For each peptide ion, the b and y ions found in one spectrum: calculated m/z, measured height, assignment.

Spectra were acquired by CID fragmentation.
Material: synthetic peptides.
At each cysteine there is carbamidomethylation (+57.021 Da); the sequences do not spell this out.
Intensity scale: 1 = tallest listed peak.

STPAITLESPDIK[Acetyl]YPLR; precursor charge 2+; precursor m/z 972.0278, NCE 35
```text
(1043.588 1.00) <y8>
(1130.620 0.90) <y9>
(1259.663 0.60) <y10>
(877.988 0.48) <y15^2+>
(1473.795 0.34) <y12>
(548.319 0.27) <y4>
(718.425 0.23) <y5>
(1372.747 0.19) <y11>
(900.467 0.17) <b9>
(1395.737 0.17) <b13>
(1558.800 0.17) <b14>
(385.256 0.16) <y3>
(813.435 0.11) <b8>
(1225.631 0.11) <b12>
(831.509 0.06) <y6>
(684.393 0.05) <b7>
(470.261 0.04) <b5>
(630.335 0.04) <y10^2+>
(946.536 0.04) <y7>
(571.309 0.03) <b6>
(1112.547 0.03) <b11>
(1586.879 0.03) <y13>
(357.177 0.02) <b4>
(793.943 0.02) <y13^2+>
(1768.937 0.02) <b16>
(928.512 0.01) <y16^2+>
```

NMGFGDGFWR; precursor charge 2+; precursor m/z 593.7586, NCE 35
```text
(941.426 1.00) <y8>
(737.337 0.69) <y6>
(536.737 0.37) <y9^2+>
(565.288 0.37) <y4>
(246.091 0.29) <b2>
(884.405 0.27) <y7>
(303.112 0.23) <b3>
(450.181 0.19) <b4>
(361.198 0.15) <y2>
(508.267 0.08) <y3>
(680.315 0.08) <y5>
(507.202 0.07) <b5>
(826.319 0.07) <b8>
(622.229 0.05) <b6>
(1012.398 0.04) <b9>
(442.706 0.03) <y7^2+>
(471.217 0.03) <y8^2+>
(679.250 0.03) <b7>
(175.119 0.02) <y1>
```

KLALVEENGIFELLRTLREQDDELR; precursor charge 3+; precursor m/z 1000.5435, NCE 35
```text
(1234.679 1.00) <b21^2+>
(1292.193 0.88) <b22^2+>
(1356.714 0.84) <b23^2+>
(532.273 0.39) <y4>
(417.246 0.25) <y3>
(1109.085 0.22) <y18^2+>
(1287.661 0.19) <y21^2+>
(1238.127 0.18) <y20^2+>
(904.401 0.15) <y7>
(1343.721 0.14) <b12>
(288.203 0.13) <y2>
(1379.722 0.13) <y23^2+>
(828.955 0.11) <y13^2+>
(970.564 0.11) <b17^2+>
(1173.586 0.11) <y9>
(783.461 0.10) <b7>
(775.358 0.09) <y6>
(967.010 0.09) <y15^2+>
(1413.256 0.09) <b24^2+>
(897.504 0.08) <b8>
(525.376 0.06) <b5>
(893.476 0.06) <y14^2+>
(654.419 0.05) <b6>
(1067.609 0.05) <b10>
(1214.678 0.05) <b11>
(647.299 0.04) <y5>
(863.499 0.04) <b15^2+>
(954.525 0.04) <b9>
(1048.615 0.04) <b18^2+>
(1274.634 0.04) <y10>
(426.307 0.03) <b4>
(534.308 0.03) <b10^2+>
(672.364 0.03) <b12^2+>
(715.871 0.03) <y11^2+>
(785.448 0.03) <b14^2+>
(1052.063 0.03) <y17^2+>
(1060.502 0.03) <y8>
(1177.166 0.03) <b20^2+>
(637.820 0.02) <y10^2+>
(772.413 0.02) <y12^2+>
(1023.553 0.02) <y16^2+>
(1113.136 0.02) <b19^2+>
(1569.889 0.02) <b14>
(313.223 0.01) <b3>
(587.297 0.01) <y9^2+>
(1827.037 0.01) <b16>
```

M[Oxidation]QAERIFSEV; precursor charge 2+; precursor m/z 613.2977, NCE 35
```text
(554.758 1.00) <b9^2+>
(892.435 0.32) <b7>
(745.366 0.18) <b6>
(481.229 0.15) <y4>
(950.494 0.15) <y8>
(979.467 0.14) <b8>
(334.161 0.10) <y3>
(879.457 0.07) <y7>
(276.101 0.06) <b2>
(446.721 0.06) <b7^2+>
(490.237 0.06) <b8^2+>
(476.181 0.05) <b4>
(750.414 0.05) <y6>
(347.138 0.04) <b3>
(539.780 0.04) <y9^2+>
(632.282 0.04) <b5>
(247.129 0.03) <y2>
(1108.509 0.03) <b9>
(594.313 0.02) <y5>
```

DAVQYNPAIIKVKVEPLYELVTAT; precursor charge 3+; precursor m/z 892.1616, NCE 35
```text
(1192.167 1.00) <b21^2+>
(795.461 0.77) <y14^2+>
(1142.633 0.38) <b20^2+>
(1131.143 0.31) <y20^2+>
(1195.172 0.31) <y21^2+>
(1242.691 0.31) <b22^2+>
(834.970 0.27) <b15^2+>
(1085.563 0.27) <b10>
(1049.612 0.19) <y19^2+>
(1021.570 0.12) <b18^2+>
(286.140 0.08) <b3>
(414.198 0.08) <b4>
(577.262 0.08) <b5>
(691.305 0.08) <b6>
(852.003 0.08) <y15^2+>
(972.479 0.08) <b9>
(1135.588 0.08) <y10>
(770.448 0.04) <b14^2+>
(992.590 0.04) <y18^2+>
(1234.656 0.04) <y11>
(1312.726 0.04) <b12>
```

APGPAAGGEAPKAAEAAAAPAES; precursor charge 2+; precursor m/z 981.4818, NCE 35
```text
(1559.781 1.00) <b19>
(403.182 0.51) <y4>
(780.394 0.42) <b19^2+>
(928.961 0.41) <b22^2+>
(779.368 0.35) <b10>
(1488.744 0.31) <b18>
(708.331 0.21) <b9>
(1417.707 0.19) <b17>
(474.219 0.15) <y5>
(744.876 0.15) <b18^2+>
(1183.595 0.12) <y13>
(1346.670 0.11) <b16>
(709.357 0.10) <b17^2+>
(1275.633 0.10) <b15>
(864.439 0.08) <b21^2+>
(1146.590 0.08) <b14>
(1254.632 0.08) <y14>
(1497.718 0.08) <y17>
(1075.553 0.07) <b13>
(897.437 0.06) <y21^2+>
(394.208 0.05) <b5>
(465.246 0.05) <b6>
(687.331 0.05) <y8>
(828.921 0.05) <b20^2+>
(1004.516 0.05) <b12>
(945.963 0.04) <y22^2+>
(545.257 0.03) <y6>
(638.320 0.03) <b15^2+>
(673.839 0.03) <b16^2+>
(868.926 0.03) <y20^2+>
(1440.697 0.03) <y16>
(323.171 0.02) <b4>
(522.267 0.02) <b7>
(579.289 0.02) <b8>
(616.294 0.02) <y7>
(816.373 0.02) <y9>
(876.421 0.02) <b11>
(1568.755 0.02) <y18>
(692.341 0.01) <y15^2+>
(820.400 0.01) <y19^2+>
(1383.675 0.01) <y15>
(1793.866 0.01) <y21>
```

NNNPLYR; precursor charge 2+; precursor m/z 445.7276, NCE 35
```text
(548.319 1.00) <y4>
(662.362 0.61) <y5>
(229.093 0.56) <b2>
(343.136 0.21) <b3>
(338.182 0.20) <y2>
(388.706 0.12) <y6^2+>
(175.119 0.09) <y1>
(553.273 0.07) <b5>
(716.336 0.07) <b6>
(331.685 0.02) <y5^2+>
(451.266 0.02) <y3>
(776.405 0.02) <y6>
(274.663 0.01) <y4^2+>
```

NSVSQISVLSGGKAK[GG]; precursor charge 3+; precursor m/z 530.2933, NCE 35
```text
(644.865 1.00) <y12^2+>
(694.399 0.43) <y13^2+>
(574.331 0.42) <y5>
(661.363 0.41) <y6>
(517.309 0.18) <y4>
(301.151 0.13) <b3>
(331.185 0.13) <y6^2+>
(388.183 0.12) <b4>
(815.426 0.12) <b8>
(202.082 0.09) <b2>
(737.915 0.09) <y14^2+>
(480.777 0.07) <y9^2+>
(774.447 0.07) <y7>
(629.325 0.06) <b6>
(261.156 0.05) <y1>
(332.193 0.04) <y2>
(516.241 0.04) <b5>
(601.349 0.04) <y11^2+>
(664.862 0.04) <b14^2+>
(437.261 0.03) <y8^2+>
(460.288 0.03) <y3>
(716.357 0.03) <b7>
(928.510 0.03) <b9>
(537.319 0.02) <y10^2+>
(287.669 0.01) <y5^2+>
```

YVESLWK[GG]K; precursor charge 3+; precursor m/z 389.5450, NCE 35
```text
(452.748 1.00) <y6^2+>
(263.139 0.59) <b2>
(575.330 0.58) <y3>
(502.282 0.45) <y7^2+>
(288.169 0.35) <y3^2+>
(479.214 0.20) <b4>
(147.113 0.11) <y1>
(592.298 0.08) <b5>
(344.711 0.06) <y4^2+>
(775.446 0.05) <y5>
(688.414 0.04) <y4>
(510.761 0.01) <b7^2+>
(778.377 0.01) <b6>
```

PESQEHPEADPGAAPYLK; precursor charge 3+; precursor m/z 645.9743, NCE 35
```text
(560.731 1.00) <b10^2+>
(816.461 0.79) <y8>
(855.410 0.74) <y16^2+>
(614.814 0.55) <y12^2+>
(708.295 0.40) <b6>
(919.931 0.21) <y17^2+>
(408.734 0.20) <y8^2+>
(520.313 0.14) <y4>
(1120.454 0.13) <b10>
(467.699 0.12) <b8^2+>
(719.409 0.10) <y7>
(227.103 0.09) <b2>
(673.286 0.08) <b13^2+>
(895.405 0.08) <b17^2+>
(1002.525 0.08) <y10>
(503.217 0.07) <b9^2+>
(931.488 0.07) <y9>
(591.350 0.06) <y5>
(1228.621 0.06) <y12>
(683.344 0.05) <y13^2+>
(571.236 0.03) <b5>
(637.768 0.03) <b12^2+>
(662.387 0.03) <y6>
(1005.427 0.03) <b9>
(260.197 0.02) <y2>
(260.660 0.02) <y4^2+>
(314.135 0.02) <b3>
(354.651 0.02) <b6^2+>
(442.193 0.02) <b4>
(747.865 0.02) <y14^2+>
(811.894 0.02) <y15^2+>
(838.863 0.02) <b16^2+>
(466.248 0.01) <y9^2+>
(609.257 0.01) <b11^2+>
(757.331 0.01) <b15^2+>
(934.390 0.01) <b8>
(1131.568 0.01) <y11>
```